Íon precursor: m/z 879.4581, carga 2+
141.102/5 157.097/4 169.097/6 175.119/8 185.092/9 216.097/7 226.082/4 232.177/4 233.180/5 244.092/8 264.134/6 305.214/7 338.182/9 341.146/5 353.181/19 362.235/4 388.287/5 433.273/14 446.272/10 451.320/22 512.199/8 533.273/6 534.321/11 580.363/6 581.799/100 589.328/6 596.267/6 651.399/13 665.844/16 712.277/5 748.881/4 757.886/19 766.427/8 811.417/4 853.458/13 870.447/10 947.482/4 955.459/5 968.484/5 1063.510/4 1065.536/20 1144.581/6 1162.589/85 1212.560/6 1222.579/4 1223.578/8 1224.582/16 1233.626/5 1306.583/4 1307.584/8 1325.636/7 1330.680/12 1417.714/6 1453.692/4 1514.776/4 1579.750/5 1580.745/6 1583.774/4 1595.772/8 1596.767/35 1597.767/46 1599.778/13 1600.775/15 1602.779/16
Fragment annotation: 175.12 y1 +R; 446.27 y4 +SAL; 955.46 y8; 1212.56 y10 +QE; 1325.64 y11 +I; 433.27 b1 +[TMTpro]-Q; 1453.69 b10-NH3; 870.45 prec-H2O^2+; 305.21 cleaved tag
Match: [TMTpro]-QIQEHEQDSALR
Confidence in the match: 90%
Chemical formula: C67[13C]7H121N21[15N]2O26
Mass error: -0.7 ppm
Explained intensity: 9%
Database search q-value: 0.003
Protein: Serine/threonine-protein kinase TAO2 (Taok2, Q6ZQ29)
Species: Mus musculus
Residues whose order the peaks leave open: Q3-E4, H5-D8, S9-L11

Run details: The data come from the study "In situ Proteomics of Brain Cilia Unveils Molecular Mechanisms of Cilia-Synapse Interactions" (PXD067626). Taxonomy: Mus musculus. Conditions of this sample: extract: streptavidin-enriched biotinylated proteins; fraction: fraction 1. The protease used was trypsin. Ion dissociation was performed by HCD.